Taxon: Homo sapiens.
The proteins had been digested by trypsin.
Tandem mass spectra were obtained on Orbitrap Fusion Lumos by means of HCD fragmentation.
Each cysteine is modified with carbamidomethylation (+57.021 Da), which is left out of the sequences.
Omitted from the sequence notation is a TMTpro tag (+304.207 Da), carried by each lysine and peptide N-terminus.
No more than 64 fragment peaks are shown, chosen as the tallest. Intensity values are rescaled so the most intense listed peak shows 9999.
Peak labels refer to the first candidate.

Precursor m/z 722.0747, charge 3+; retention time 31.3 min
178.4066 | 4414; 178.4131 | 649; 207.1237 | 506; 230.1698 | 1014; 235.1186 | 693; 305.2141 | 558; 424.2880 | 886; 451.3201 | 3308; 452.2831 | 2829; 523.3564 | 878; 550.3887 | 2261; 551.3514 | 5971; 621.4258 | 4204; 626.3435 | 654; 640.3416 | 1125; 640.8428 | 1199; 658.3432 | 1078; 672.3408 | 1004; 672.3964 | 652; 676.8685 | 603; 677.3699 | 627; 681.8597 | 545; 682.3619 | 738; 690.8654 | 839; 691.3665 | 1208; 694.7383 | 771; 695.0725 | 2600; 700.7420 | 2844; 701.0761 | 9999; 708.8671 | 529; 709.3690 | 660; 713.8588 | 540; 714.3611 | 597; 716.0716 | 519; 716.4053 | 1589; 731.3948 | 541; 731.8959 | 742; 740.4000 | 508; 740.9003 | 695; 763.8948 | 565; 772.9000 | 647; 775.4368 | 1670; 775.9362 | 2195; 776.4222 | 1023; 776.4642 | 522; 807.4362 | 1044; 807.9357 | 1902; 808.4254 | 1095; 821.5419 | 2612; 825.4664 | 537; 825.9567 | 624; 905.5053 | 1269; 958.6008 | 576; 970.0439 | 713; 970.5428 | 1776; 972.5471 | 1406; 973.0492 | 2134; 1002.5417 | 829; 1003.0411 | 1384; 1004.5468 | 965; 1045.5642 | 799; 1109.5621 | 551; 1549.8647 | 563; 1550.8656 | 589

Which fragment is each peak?
y1+	451.32
y2+	550.39
y3+	621.43
y5+	821.54
y6+	958.60
y12++	807.44
b1+	452.28
b2+	551.35
b4+	776.46
b5+	905.51
b7+	1109.56
b9++	672.34
y12-CH4SO+	1549.86
y12-CH4SO++	775.44
b7-CH4SO+	1045.56
b10-H2O++	713.86
a1+	424.29
a2+	523.36
prec-CH4SO+++	700.74
prec-H2O+++	716.07
prec-NH3+++	716.41
tag ion	305.21
b10-H2O++ isotope	714.36
y12-CH4SO++ isotope	775.94
y12++ isotope	807.94
y12-CH4SO+ isotope	1550.87

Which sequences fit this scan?
1) FVPQEM(ox)GPHTVAVK (0.99)

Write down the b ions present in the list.
b1, b2, b4, b5, b7 and b9.

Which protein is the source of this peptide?
Filamin-C (FLNC, Q14315), residues 2278 to 2291.

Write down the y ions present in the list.
y1, y2, y3, y5, y6 and y12.